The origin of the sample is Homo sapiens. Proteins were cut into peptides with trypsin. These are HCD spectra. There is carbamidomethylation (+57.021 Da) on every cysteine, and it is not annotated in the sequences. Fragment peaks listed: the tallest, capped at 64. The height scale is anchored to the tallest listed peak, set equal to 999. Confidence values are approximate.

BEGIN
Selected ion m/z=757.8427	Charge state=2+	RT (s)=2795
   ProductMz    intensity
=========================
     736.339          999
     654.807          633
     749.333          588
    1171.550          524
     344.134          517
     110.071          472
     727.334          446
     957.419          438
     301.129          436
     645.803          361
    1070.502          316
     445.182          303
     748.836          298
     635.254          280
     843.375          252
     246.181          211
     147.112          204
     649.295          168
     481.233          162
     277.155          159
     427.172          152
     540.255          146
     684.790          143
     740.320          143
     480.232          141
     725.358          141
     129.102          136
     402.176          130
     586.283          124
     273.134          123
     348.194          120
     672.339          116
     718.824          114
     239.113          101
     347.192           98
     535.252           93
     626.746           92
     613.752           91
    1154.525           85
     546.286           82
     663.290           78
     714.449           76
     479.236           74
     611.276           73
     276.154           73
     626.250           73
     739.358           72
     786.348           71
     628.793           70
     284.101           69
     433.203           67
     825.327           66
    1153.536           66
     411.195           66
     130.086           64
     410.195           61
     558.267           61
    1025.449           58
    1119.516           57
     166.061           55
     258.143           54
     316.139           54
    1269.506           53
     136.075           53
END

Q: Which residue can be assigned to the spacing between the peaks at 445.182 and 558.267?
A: It works out to 113.085, which fits leucine or isoleucine (L/I) (residue mass 113.084).

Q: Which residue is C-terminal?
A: Lysine (K)

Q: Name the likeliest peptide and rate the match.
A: [+43.0058]-YHTINGHNCEVK
How sure: very high

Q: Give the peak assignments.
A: immonium H 110.071, y1-H2O 129.102, y1-NH3 130.086, immonium Y 136.075, y1 147.112, int(HT) 239.113, y2 246.181, a2 316.139, b2 344.134, b3-H2O 427.172, b3 445.182, y4 535.252, b4-H2O 540.255, b4 558.267, y10(2+) 586.283, b10-H2O(2+) 626.250, b10-NH3(2+) 626.746, b10(2+) 635.254, y11-H2O(2+) 645.803, y5 649.295, y11(2+) 654.807, b11(2+) 684.790, prec-H2O(2+) 748.836, prec-NH3(2+) 749.333, y6 786.348, y7 843.375, y8 957.419, y9 1070.502, y10-H2O 1153.536, y10-NH3 1154.525, y10 1171.550, b10 1269.506

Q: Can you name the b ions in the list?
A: b2, b3, b4, b10 and b11.